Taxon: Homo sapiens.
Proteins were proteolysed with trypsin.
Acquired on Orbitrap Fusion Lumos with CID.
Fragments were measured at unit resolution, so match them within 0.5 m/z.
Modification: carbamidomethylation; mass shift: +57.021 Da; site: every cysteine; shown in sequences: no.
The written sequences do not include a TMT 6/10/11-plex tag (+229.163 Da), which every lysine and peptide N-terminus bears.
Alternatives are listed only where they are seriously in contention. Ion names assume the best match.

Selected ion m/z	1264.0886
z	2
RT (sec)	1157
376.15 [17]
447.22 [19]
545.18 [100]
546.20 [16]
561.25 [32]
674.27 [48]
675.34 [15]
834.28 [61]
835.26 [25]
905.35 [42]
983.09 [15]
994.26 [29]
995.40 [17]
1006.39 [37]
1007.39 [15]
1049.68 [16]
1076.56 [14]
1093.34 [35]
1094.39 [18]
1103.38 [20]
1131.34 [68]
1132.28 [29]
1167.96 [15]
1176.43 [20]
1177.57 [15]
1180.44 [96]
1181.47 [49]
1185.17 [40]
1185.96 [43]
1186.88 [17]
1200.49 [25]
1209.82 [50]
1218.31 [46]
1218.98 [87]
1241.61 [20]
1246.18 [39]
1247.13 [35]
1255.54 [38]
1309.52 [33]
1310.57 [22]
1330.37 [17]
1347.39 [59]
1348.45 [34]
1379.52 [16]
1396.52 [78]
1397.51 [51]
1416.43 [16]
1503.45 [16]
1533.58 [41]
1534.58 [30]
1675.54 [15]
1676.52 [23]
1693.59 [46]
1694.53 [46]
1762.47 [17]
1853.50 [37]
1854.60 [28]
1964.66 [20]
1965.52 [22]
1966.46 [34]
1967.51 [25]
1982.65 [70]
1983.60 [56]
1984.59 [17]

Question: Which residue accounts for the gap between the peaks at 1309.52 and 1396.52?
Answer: They sit 87.00 apart, and that matches serine (S) (residue mass 87.03).

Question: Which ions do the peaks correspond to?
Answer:
m/z 376.15: y(1)+
m/z 447.22: y(2)+
m/z 561.25: y(3)+
m/z 834.28: y(5)+
m/z 905.35: y(6)+
m/z 1006.39: y(7)+
m/z 1093.34: y(8)+
m/z 1180.44: y(9)+
m/z 1309.52: y(10)+
m/z 1396.52: y(11)+
m/z 1533.58: y(12)+
m/z 1693.59: y(13)+
m/z 1982.65: y(15)+
m/z 545.18: b(3)+
m/z 994.26: b(6)+
m/z 1131.34: b(7)+
m/z 1218.31: b(8)+
m/z 1347.39: b(9)+
m/z 1379.52: y(11)-NH3+
m/z 1964.66: y(15)-H2O+
m/z 1330.37: b(9)-NH3+
m/z 1416.43: b(10)-H2O+
m/z 1503.45: b(11)-H2O+
m/z 1675.54: b(13)-H2O+
m/z 1103.38: a(7)+
m/z 674.27: y(4)+ or b(4)+
m/z 1676.52: y(13)-NH3+ or b(13)-NH3+
m/z 1853.50: b(14)+ or y(14)+
m/z 546.20: b(3)+ isotope
m/z 835.26: y(5)+ isotope
m/z 995.40: b(6)+ isotope
m/z 1007.39: y(7)+ isotope
m/z 1094.39: y(8)+ isotope
m/z 1132.28: b(7)+ isotope
m/z 1181.47: y(9)+ isotope
m/z 1310.57: y(10)+ isotope
m/z 1348.45: b(9)+ isotope
m/z 1397.51: y(11)+ isotope
m/z 1534.58: y(12)+ isotope
m/z 1694.53: y(13)+ isotope
m/z 1965.52: y(15)-H2O+ isotope
m/z 1983.60: y(15)+ isotope

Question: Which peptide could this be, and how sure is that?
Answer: SLDECCHSESSTACLNAK (0.99)

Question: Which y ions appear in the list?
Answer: y1, y2, y3, y5, y6, y7, y8, y9, y10, y11, y12, y13 and y15.

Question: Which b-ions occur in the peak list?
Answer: b3, b6, b7, b8 and b9.

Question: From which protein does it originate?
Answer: Vitamin D-binding protein (GC, Q3MHN5, Bos taurus), residues 370 to 387.

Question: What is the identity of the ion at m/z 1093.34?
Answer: The ion at m/z 1093.34 is y(8)+, corresponding to the last 8 residues (STACLNAK), charge 1+.